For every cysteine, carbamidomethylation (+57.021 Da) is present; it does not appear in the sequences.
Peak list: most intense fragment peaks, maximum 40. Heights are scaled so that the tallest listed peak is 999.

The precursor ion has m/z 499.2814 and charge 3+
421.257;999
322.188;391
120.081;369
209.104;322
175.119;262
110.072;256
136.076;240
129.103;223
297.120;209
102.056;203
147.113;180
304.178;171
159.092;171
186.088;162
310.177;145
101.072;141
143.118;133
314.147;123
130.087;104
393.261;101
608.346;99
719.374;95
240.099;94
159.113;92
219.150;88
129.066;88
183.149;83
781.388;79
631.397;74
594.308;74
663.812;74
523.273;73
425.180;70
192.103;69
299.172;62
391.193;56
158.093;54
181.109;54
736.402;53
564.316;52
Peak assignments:
101.072 → imm. Q
102.056 → imm. E
110.072 → imm. H
129.103 → y1-H2O+
130.087 → y1-NH3+
136.076 → imm. Y
147.113 → y1+
158.093 → QG-CO internal
181.109 → a2+
186.088 → QG internal
209.104 → b2+
299.172 → GQL internal
304.178 → b3-H2O+
310.177 → y2+
314.147 → QGQ internal
322.188 → b3+
393.261 → a4+
421.257 → b4+
608.346 → y5+
631.397 → b6+
719.374 → y6-NH3+
736.402 → y6+
Possible sequences:
* HAIVPLEQGQLYK (99%)
Elemental formula: C69H110N18O19 | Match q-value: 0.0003 | Protein match: Phosphoacetylglucosamine mutase (NCU07458, Q7SD48) | Residues: 15-27 | Species: Neurospora crassa

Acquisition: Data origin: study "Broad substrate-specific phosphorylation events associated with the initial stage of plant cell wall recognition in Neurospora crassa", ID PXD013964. Taxonomy: Neurospora crassa. Sample details: strain: FGSC 2489; genotype: wild type; medium: Vogel's salts, pre-grown on 2% sucrose; treatment: D-galacturonic acid + L-rhamnose; dose: 1 mM each; time: 2 minute. Enzymatic digestion was performed using trypsin. MS instrument: Q Exactive.